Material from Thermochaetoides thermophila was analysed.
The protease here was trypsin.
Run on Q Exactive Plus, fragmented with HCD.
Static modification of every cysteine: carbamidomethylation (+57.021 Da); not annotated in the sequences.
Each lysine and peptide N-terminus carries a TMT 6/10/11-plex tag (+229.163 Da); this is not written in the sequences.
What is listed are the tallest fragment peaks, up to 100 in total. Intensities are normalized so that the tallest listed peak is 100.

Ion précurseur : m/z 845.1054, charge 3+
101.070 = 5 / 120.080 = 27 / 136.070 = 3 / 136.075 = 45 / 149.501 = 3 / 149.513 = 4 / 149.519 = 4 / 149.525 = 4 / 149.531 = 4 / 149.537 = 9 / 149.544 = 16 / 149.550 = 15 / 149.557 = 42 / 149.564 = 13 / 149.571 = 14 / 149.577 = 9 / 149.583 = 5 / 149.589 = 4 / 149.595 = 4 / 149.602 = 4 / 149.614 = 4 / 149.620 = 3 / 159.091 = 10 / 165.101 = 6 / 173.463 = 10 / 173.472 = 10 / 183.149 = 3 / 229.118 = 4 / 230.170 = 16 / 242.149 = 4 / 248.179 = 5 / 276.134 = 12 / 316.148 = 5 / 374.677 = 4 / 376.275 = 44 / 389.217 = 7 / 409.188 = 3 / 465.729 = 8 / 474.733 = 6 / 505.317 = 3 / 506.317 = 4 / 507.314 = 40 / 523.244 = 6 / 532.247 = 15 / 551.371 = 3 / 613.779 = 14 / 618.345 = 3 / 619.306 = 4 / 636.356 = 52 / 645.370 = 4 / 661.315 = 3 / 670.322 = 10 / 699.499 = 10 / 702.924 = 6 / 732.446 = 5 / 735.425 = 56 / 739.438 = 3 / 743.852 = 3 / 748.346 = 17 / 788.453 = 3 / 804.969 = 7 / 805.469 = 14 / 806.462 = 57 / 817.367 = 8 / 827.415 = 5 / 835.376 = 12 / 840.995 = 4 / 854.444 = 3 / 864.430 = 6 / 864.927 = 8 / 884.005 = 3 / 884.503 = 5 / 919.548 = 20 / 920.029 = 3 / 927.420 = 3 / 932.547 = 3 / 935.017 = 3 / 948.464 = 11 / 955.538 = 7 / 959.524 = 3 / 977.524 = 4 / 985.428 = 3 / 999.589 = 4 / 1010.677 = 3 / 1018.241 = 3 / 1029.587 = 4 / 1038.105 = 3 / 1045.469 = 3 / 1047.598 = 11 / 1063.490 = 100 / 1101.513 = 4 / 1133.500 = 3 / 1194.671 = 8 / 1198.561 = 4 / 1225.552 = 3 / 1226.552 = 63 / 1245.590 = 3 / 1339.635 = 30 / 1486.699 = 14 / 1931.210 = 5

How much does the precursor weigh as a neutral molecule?
M = (m/z − 1.00728) × 3 = 2532.294 Da.

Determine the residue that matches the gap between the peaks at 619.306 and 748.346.
The gap equals 129.040 and corresponds to glutamate (E), which has a residue mass of 129.043.

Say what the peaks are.
101.070  Imm-Q
120.080  Imm-F
136.075  Imm-Y
229.118  internal LD
230.170  tag ion
242.149  internal QL
276.134  internal FQ
316.148  internal SLD
376.275  y1
389.217  internal LFQ
507.314  y2
618.345  y3-H2O
619.306  b3
636.356  y3
645.370  y9-H2O^2
735.425  y4
748.346  b4
788.453  y5-H2O
806.462  y5
817.367  b5-H2O
835.376  b5
919.548  y6
948.464  b6
1029.587  y7-H2O
1045.469  b7-H2O
1047.598  y7
1063.490  b7
1194.671  y8
1198.561  a8
1226.552  b8
1339.635  b9
1486.699  b10

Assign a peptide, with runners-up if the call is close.
1. TQCESLDYLFQLAVEMK | 99%

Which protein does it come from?
Methylthioribulose-1-phosphate dehydratase (MDE1, G0SDZ8, Chaetomium thermophilum), residues 223 to 239.

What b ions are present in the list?
b3, b4, b5, b6, b7, b8, b9 and b10.

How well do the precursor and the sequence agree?
Calculated m/z: 845.1076; error: -2.6 ppm.

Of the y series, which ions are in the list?
y1, y2, y3, y4, y5, y6, y7 and y8.